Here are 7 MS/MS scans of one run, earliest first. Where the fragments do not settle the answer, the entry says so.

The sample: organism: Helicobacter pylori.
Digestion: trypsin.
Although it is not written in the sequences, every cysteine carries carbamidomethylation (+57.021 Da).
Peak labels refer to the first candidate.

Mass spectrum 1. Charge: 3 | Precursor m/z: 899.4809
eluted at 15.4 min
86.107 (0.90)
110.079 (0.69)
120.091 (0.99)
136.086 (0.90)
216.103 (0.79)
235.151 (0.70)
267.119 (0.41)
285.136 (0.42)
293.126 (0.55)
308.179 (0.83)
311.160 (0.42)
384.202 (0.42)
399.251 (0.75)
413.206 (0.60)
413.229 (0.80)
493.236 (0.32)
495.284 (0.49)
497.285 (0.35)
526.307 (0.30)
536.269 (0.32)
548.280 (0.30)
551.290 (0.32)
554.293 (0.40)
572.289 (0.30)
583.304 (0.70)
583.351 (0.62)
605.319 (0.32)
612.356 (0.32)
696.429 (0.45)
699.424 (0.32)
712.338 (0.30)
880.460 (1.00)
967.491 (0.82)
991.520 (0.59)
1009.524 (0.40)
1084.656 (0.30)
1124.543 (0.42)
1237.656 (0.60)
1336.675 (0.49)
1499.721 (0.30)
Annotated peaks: nothing assigned
Top candidate: no confident match
Precursor neutral mass: 2695.421 Da

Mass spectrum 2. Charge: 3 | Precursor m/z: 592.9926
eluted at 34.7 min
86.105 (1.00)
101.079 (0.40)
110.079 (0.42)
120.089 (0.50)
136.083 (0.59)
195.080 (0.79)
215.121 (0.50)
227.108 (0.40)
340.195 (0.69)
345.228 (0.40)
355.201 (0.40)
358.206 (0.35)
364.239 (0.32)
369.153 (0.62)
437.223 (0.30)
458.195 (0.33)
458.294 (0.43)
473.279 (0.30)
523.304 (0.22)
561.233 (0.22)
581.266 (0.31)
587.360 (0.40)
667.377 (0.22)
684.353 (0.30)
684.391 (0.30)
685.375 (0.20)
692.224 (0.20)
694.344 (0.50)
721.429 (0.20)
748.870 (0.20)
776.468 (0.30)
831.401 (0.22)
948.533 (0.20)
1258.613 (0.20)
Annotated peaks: nothing assigned
Top candidate: unassigned
Precursor neutral mass: 1775.956 Da

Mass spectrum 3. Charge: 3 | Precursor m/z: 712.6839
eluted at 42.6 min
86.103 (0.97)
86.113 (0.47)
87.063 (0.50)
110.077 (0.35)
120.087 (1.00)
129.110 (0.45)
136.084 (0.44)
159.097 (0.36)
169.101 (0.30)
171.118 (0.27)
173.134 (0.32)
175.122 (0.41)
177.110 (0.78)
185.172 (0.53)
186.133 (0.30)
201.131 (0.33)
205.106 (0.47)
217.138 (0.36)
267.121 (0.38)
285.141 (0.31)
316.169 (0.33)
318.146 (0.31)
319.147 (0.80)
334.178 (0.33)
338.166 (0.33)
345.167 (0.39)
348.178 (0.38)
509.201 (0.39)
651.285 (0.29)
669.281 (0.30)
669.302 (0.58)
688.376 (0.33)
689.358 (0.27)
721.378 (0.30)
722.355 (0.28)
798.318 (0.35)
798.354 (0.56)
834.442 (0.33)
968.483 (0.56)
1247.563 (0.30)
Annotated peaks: nothing assigned
Top candidate: unidentified
Precursor neutral mass: 2135.030 Da

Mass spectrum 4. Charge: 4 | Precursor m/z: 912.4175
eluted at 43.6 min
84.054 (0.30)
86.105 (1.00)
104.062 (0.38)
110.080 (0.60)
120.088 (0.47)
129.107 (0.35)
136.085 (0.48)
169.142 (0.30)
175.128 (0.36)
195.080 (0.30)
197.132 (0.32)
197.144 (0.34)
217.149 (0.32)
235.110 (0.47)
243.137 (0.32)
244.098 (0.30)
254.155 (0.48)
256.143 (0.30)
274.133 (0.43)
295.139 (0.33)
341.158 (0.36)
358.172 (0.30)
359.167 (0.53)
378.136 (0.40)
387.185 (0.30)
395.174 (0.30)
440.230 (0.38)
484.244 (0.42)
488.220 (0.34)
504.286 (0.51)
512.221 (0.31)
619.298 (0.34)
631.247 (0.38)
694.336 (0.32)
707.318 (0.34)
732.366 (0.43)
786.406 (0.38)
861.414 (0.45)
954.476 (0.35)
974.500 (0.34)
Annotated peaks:
504.286 → y4
619.298 → y5 +D
974.500 → y8 +LEI
243.137 → b2 +EL
Top candidate: ELDFDVPVGNYGDSYDRYCLYMLEIDESIR
Confidence: about even
Also possible: none in contention
Precursor neutral mass: 3645.641 Da

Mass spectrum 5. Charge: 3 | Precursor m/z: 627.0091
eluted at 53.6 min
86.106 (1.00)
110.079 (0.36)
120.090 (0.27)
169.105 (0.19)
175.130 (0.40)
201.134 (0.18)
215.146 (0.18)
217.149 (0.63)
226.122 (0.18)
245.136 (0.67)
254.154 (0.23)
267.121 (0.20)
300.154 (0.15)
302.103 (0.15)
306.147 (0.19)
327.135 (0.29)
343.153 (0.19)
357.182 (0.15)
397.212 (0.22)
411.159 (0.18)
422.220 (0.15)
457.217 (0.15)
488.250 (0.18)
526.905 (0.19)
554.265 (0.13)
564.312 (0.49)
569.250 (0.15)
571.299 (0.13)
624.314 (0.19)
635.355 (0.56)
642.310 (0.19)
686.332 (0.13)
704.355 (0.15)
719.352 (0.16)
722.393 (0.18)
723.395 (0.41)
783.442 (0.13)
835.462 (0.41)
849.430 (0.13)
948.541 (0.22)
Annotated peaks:
397.212 → y3 +SYK
835.462 → y7
948.541 → y8 +L
704.355 → b6
Top candidate: DPKYSLINLEPVLSYK
Confidence: about even
Also possible: none in contention
Precursor neutral mass: 1878.005 Da

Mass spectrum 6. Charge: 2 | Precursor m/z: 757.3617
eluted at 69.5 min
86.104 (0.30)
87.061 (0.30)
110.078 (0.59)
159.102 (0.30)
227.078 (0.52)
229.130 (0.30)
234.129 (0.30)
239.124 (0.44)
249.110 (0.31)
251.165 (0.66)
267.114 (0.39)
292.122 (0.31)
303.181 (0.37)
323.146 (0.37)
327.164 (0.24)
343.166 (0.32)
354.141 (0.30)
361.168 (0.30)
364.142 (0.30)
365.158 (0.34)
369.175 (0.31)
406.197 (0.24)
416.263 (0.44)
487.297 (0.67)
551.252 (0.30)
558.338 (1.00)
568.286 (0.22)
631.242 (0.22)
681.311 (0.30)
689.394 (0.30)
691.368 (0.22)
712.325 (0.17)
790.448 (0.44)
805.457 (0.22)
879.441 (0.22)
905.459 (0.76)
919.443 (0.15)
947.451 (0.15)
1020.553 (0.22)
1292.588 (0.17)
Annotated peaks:
947.451 → b9
Top candidate: QAAEGYKQAAEGYK
Confidence: less likely
Also possible: none in contention
Precursor neutral mass: 1512.709 Da

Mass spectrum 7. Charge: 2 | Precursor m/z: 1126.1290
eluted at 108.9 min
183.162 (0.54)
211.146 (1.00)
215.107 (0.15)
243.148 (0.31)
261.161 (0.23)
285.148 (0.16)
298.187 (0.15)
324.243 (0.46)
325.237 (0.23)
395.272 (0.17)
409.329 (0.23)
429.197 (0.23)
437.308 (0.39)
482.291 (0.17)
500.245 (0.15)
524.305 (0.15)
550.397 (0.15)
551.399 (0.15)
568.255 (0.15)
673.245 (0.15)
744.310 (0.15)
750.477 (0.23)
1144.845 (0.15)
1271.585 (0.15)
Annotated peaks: nothing assigned
Top candidate: unassigned
Precursor neutral mass: 2250.243 Da